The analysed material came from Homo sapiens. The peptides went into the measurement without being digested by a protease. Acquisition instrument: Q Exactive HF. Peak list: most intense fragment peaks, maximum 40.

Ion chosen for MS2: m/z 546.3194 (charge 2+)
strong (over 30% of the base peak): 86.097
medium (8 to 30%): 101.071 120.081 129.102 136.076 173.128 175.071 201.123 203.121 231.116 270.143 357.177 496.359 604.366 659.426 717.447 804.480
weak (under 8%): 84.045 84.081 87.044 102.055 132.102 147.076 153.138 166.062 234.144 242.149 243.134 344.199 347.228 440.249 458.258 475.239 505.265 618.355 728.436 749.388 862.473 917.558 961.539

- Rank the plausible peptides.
  SSLSIGSIISK - 99%

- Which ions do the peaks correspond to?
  [(84.081, "immonium K-NH3"), (86.097, "immonium L/I"), (129.102, "y1-H2O"), (147.076, "a2"), (173.128, "internal SL-CO"), (175.071, "b2"), (201.123, "internal SL"), (234.144, "y2"), (270.143, "b3-H2O"), (347.228, "y3"), (357.177, "b4-H2O"), (604.366, "y6"), (717.447, "y7"), (804.480, "y8"), (917.558, "y9")]

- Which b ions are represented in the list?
  b2.

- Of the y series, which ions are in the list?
  y2, y3, y6, y7, y8 and y9.